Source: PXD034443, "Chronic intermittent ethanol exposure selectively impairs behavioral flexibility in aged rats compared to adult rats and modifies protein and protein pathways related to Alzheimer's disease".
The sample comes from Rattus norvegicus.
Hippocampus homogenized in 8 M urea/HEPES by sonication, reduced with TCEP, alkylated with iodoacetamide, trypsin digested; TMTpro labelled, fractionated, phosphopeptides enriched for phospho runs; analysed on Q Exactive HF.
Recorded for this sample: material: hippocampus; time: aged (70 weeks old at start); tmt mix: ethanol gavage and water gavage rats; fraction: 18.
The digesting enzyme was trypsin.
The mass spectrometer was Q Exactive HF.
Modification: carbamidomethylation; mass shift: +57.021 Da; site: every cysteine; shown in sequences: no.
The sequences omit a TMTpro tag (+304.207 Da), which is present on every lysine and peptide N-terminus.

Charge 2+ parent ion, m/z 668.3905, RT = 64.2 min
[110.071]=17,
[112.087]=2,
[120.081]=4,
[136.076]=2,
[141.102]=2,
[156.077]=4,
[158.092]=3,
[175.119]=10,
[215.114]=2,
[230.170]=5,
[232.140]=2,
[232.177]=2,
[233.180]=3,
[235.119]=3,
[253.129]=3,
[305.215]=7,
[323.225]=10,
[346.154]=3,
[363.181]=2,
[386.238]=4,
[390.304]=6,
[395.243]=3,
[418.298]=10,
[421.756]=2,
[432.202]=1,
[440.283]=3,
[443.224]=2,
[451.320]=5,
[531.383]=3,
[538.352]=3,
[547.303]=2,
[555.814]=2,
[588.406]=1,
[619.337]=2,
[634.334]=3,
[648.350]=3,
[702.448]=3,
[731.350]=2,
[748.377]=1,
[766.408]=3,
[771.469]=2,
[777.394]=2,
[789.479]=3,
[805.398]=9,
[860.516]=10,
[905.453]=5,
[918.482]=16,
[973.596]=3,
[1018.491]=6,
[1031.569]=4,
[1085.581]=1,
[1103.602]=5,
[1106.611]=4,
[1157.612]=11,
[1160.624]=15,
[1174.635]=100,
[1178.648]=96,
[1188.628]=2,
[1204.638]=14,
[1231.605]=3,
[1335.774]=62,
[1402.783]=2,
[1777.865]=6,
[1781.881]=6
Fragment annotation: 175.119 [y1 +R], 232.140 [y2 +G], 363.181 [y3 +M], 547.303 [y5 +AL], 634.334 [y6 +S], 748.377 [y7 +N], 805.398 [y8 +G], 918.482 [y9 +L], 418.298 [b1 +I], 531.383 [b2 +L], 588.406 [b3 +G], 702.448 [b4 +N], 789.479 [b5 +S], 860.516 [b6 +A], 973.596 [b7 +L], 158.092 [y1-NH3], 215.114 [y2-NH3], 346.154 [y3-NH3], 731.350 [y7-NH3], 771.469 [b5-H2O], 390.304 [a1], 1335.774 [precursor], 112.087 [imm(R-NH3)], 305.215 [whole tag]
Proposed sequence: ILGNSALMGR, near certain, 99%
Precursor mass error: -0.0 ppm | Protein match: RIMS-binding protein 2 (Rimbp2, Q9JIR1) | Location: 785-794 | Organism: Rattus norvegicus | Measured neutral mass: 1334.766 Da